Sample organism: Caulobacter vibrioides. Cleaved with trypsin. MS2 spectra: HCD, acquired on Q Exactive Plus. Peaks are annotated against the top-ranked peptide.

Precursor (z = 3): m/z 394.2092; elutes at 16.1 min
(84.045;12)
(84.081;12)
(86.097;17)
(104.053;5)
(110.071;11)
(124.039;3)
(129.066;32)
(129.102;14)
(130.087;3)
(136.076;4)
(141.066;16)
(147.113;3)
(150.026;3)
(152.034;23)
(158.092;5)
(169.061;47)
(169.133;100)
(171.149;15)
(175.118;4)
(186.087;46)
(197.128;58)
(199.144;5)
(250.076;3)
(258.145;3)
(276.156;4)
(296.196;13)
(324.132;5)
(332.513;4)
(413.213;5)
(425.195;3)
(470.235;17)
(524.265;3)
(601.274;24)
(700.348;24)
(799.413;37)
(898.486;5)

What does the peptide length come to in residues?
11 residues long.

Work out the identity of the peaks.
  147.11 y1 +K
  276.16 y2 +E
  413.21 y3 +H
  470.24 y4 +G
  601.27 y5 +M
  700.35 y6 +V
  799.41 y7 +V
  898.49 y8 +V
  332.51 y9^3 +P
  186.09 b2 +GQ
  129.10 y1-H2O
  130.09 y1-NH3
  258.15 y2-H2O
  169.06 b2-NH3
  158.09 a2
  169.13 int PV-CO
  171.15 int VV-CO
  197.13 int PV
  199.14 int VV
  296.20 int PVV
  324.13 int GHE
  425.20 int VMGH
  84.05 E-H2O immonium
  84.08 K-NH3 immonium
  104.05 M immonium
  110.07 H immonium

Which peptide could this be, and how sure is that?
GQPVVVMGHEK
ID confidence: 99%